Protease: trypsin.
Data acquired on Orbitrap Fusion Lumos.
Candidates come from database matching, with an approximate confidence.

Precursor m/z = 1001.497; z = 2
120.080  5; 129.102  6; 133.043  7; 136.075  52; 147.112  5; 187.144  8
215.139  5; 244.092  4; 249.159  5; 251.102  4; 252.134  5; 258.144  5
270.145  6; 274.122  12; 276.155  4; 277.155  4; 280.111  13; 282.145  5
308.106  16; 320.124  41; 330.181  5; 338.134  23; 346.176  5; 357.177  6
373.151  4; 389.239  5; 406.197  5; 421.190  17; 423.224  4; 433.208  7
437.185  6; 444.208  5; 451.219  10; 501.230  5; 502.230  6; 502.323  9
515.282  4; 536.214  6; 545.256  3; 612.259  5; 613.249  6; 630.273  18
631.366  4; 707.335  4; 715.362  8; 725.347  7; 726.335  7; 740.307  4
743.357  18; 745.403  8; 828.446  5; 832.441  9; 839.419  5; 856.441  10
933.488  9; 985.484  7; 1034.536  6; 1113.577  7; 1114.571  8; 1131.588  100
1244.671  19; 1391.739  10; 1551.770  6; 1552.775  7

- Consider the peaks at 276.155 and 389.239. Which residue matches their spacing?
  The gap equals 113.084 and corresponds to leucine or isoleucine (L/I), which has a residue mass of 113.084.

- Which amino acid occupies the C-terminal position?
  Lysine, i.e. K.

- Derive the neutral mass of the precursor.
  Applying (m/z − 1.00728) × 2 yields 2000.979 Da.

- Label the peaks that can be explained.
  immonium F 120.080; y1-H2O 129.102; immonium C(cam) 133.043; immonium Y 136.075; y1 147.112; internal NE 244.092; internal YL-CO 249.159; internal SY 251.102; y2-H2O 258.144; internal LC[+57.0215] 274.122; y2 276.155; internal YL 277.155; internal C[+57.0215]F-CO 280.111; internal C[+57.0215]F 308.106; b3-H2O 320.124; b3 338.134; internal NEL 357.177; y3 389.239; internal LC[+57.0215]F 421.190; a4 423.224; b4-H2O 433.208; internal YLC[+57.0215] 437.185; internal SNEL 444.208; b4 451.219; internal PTTSN 501.230; y4 502.323; internal PTTSNE 630.273; y5 631.366; b6-H2O 740.307; y6 745.403; y7 832.441; y8 933.488; y9 1034.536; y10-H2O 1113.577; y10-NH3 1114.571; y10 1131.588; y11 1244.671; y12 1391.739; y13 1551.770; y13 isotope 1552.775

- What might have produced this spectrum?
  SSYLC[+57.0215]FLPTTSNELLEK 99%

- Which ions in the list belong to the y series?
  y1, y2, y3, y4, y5, y6, y7, y8, y9, y10, y11, y12 and y13.

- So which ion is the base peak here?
  m/z 1131.588 is labelled y10, which refers to the last 10 residues (PTTSNELLEK), charge 1+.

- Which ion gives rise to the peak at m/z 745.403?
  m/z 745.403 corresponds to y6, i.e. the last 6 residues (NELLEK), charge 1+.

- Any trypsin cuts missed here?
  Zero missed sites.